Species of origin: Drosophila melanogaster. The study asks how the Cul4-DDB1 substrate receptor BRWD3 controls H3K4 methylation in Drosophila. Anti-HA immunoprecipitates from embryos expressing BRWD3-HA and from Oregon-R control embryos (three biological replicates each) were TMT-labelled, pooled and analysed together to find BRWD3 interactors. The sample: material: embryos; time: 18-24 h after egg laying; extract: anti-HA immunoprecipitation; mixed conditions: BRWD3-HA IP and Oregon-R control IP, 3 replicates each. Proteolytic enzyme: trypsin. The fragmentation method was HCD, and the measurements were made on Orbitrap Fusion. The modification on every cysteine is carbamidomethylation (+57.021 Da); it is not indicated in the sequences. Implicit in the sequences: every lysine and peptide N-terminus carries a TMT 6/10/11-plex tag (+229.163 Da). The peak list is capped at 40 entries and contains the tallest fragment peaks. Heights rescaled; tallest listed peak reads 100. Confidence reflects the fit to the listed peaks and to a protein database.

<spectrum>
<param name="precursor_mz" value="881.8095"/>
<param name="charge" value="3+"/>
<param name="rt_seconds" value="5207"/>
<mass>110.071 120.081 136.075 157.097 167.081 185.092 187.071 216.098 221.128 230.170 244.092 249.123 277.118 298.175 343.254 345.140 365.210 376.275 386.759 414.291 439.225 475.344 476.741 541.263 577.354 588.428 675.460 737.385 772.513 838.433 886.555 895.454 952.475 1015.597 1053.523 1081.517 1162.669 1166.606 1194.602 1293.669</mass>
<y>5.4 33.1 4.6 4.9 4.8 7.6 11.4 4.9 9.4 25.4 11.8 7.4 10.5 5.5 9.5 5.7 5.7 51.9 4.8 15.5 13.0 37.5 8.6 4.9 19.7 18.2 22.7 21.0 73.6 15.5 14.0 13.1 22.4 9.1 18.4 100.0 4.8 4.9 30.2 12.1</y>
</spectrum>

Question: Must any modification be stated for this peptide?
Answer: No.

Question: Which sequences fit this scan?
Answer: LAYCTGGEIVSTFENPSLVK, 0.99

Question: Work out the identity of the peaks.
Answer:
y1: 376.275
y2: 475.344
y3: 588.428
y4: 675.460
y5: 772.513
y5 2+: 386.759
y6: 886.555
y7: 1015.597
y8: 1162.669
b1: 343.254
b2: 414.291
b3: 577.354
b4: 737.385
b5: 838.433
b6: 895.454
b7: 952.475
b8: 1081.517
b9: 1194.602
b10: 1293.669
a8: 1053.523
a9: 1166.606
internal PS-CO: 157.097
internal PS-H2O: 167.081
internal PS: 185.092
internal GE: 187.071
internal TGG: 216.098
internal TF-CO: 221.128
internal EN: 244.092
internal TF: 249.123
internal FE: 277.118
internal PSL: 298.175
internal TGGE: 345.140
imm. F: 120.081
imm. Y: 136.075
whole tag: 230.170